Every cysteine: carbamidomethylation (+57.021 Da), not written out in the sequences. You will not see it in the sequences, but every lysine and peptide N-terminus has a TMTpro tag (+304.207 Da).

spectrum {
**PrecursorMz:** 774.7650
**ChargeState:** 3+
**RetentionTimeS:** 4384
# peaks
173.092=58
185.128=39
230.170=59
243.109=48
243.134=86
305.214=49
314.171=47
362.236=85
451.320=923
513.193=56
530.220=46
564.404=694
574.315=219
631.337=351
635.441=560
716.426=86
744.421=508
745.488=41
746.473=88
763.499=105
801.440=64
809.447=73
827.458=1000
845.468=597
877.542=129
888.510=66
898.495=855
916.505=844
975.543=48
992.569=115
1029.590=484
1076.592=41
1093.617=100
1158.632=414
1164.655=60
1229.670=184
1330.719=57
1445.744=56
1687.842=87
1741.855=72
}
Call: GPDGLTALEATDNQAIK (confidence 0.99)
Mods: only the fixed ones | Elemental formula: C88[13C]14H170N22[15N]4O34 | Mass error: +0.3 ppm | Cleavages seen: 15 of 16 | Protein: Myotrophin (Mtpn, P62775) | Location: 98-114 | Observed mass: 2321.273 Da | Stretches of unproven order: P2-D3
Peak identities:
| m/z | ion |
|---|---|
| 173.092 | internal TA |
| 185.128 | internal AL |
| 243.109 | internal NQ |
| 243.134 | internal LE |
| 305.214 | cleaved tag |
| 314.171 | internal ALE |
| 362.236 | b1 |
| 451.320 | y1 |
| 564.404 | y2 |
| 574.315 | b3 |
| 631.337 | b4 |
| 635.441 | y3 |
| 716.426 | a5 |
| 744.421 | b5 |
| 745.488 | y4-H2O |
| 746.473 | y4-NH3 |
| 763.499 | y4 |
| 827.458 | b6-H2O |
| 845.468 | b6 |
| 877.542 | y5 |
| 888.510 | a7 |
| 898.495 | b7-H2O |
| 916.505 | b7 |
| 975.543 | y6-NH3 |
| 992.569 | y6 |
| 1029.590 | b8 |
| 1076.592 | y7-NH3 |
| 1093.617 | y7 |
| 1158.632 | b9 |
| 1164.655 | y8 |
| 1229.670 | b10 |
| 1330.719 | b11 |
| 1445.744 | b12 |
| 1687.842 | b14 |
| 1741.855 | b15-NH3 |

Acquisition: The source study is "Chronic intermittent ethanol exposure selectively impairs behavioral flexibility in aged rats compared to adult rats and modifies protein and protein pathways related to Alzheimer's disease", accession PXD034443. The sample was prepared from Rattus norvegicus. Sample details: material: hippocampus; time: young adult (8 weeks old at start); tmt mix: ethanol gavage and water gavage rats; fraction: 19. Protease used: trypsin. The instrument was Q Exactive HF.